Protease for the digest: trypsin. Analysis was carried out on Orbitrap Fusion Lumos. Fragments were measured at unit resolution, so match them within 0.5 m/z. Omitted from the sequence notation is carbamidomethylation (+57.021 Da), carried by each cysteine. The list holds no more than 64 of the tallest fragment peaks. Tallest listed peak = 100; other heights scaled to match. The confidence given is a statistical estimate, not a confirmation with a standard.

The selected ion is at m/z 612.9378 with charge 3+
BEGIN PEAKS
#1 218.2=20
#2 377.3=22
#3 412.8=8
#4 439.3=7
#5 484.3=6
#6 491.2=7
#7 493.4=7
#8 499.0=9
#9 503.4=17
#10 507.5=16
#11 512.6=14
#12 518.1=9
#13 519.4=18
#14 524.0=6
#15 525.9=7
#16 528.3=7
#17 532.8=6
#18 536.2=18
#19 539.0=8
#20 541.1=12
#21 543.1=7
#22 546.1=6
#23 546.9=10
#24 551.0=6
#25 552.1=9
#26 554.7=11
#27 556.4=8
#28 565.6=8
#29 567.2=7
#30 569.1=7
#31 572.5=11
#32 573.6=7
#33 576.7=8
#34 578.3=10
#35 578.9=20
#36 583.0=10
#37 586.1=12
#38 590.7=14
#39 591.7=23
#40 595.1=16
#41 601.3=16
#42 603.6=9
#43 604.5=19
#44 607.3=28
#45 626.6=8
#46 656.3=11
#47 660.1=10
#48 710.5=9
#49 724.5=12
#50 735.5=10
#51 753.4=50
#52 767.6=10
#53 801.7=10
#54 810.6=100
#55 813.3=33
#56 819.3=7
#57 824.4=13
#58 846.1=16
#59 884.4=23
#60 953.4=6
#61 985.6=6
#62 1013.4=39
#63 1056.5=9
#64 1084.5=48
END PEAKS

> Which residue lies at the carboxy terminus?
Lysine, symbol K.

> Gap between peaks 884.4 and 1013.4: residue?
A gap of 129.0 fits glutamate (E), residue mass 129.0.

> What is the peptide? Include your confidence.
1. AEERDPDAEAPHEGDAK (99%)

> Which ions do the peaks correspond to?
218.2,y2
377.3,y7++
412.8,y8++
507.5,b9++
512.6,y10++
519.4,y5
543.1,b10++
601.3,b5
656.3,y6
660.1,b12++
724.5,b13++
753.4,y7
810.6,b15++
813.3,b7
824.4,y8
846.1,b16++
884.4,b8
953.4,y9
1013.4,b9
1084.5,b10